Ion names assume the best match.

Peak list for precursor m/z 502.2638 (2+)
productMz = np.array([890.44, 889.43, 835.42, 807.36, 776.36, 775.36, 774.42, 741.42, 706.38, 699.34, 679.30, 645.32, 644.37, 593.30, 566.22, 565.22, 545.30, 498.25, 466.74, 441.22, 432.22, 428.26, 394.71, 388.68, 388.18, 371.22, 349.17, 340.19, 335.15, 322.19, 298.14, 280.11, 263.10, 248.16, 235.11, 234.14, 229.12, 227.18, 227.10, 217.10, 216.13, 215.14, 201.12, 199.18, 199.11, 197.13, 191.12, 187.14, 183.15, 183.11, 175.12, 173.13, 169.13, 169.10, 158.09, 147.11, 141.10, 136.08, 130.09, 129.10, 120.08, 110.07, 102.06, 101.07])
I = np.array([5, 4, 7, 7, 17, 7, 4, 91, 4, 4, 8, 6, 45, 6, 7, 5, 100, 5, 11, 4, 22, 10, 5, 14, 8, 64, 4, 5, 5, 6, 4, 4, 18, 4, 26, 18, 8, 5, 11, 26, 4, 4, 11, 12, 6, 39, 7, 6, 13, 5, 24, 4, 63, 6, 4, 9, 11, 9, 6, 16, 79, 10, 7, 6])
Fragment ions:
101.07 imm(Q)
102.06 imm(E)
120.08 imm(F)
158.09 y(1)-NH3
169.13 internal PV-CO
175.12 y(1)
197.13 internal PV
235.11 a(2)
263.10 b(2)
371.22 y(6)^2
432.22 y(3)
441.22 b(4)-H2O
545.30 y(4)
644.37 y(5)
741.42 y(6)
Leading candidate: FDPVIQER (0.99)
Formula: C45H70N12O14
Theoretical neutral mass: 1002.5134 Da
Mass error: -0.4 ppm
Intensity explained: 61%
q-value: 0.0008
Protein's organism: Homo sapiens
Specificity: one end was not made by the enzyme
Order not shown by the fragments: F1-D2, Q6-E7

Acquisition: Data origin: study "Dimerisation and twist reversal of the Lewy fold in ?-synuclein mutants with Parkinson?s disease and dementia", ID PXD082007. Sample species: Homo sapiens. Sample conditions: material: brain; extract: sarkosyl-insoluble fraction; clinical group: Parkinson's disease; method: label-free LC-MS/MS, Q Exactive Plus. Digestion: trypsin. Ion dissociation was performed by HCD.